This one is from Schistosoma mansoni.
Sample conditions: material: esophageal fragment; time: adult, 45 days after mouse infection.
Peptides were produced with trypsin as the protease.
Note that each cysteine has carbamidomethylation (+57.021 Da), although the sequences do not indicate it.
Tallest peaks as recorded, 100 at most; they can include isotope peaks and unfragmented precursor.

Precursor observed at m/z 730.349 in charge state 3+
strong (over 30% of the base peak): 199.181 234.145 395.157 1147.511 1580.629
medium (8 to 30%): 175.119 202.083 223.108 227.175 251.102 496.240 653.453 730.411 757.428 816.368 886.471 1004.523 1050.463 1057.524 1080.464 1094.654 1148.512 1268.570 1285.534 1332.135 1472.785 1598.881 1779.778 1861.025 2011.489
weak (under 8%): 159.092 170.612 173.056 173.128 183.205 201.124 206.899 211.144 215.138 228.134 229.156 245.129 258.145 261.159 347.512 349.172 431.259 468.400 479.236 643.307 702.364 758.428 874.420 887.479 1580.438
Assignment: IISYSNINHPFMEFFDSK (strong)
Mods: none | Elemental formula: C102H145N23O29S | Calculated monoisotopic mass: 2188.0299 Da | Backbone bonds with an ion: 7 of 17 | Source protein: Neural proliferation differentiation and control protein (A0A5K4FBA6) | Measured neutral mass: 2188.025 Da | Order not fixed by the main ion series: S3-H9, F11-E13, S17-K18
Assigned peaks:
234.145,y2 +SK
349.172,y3 +D
496.240,y4 +F
643.307,y5 +F
1050.463,y8 +FME
1147.511,y9 +P
227.175,b2 +II
199.181,a2
479.236,internal NINH
1148.512,y9 iso1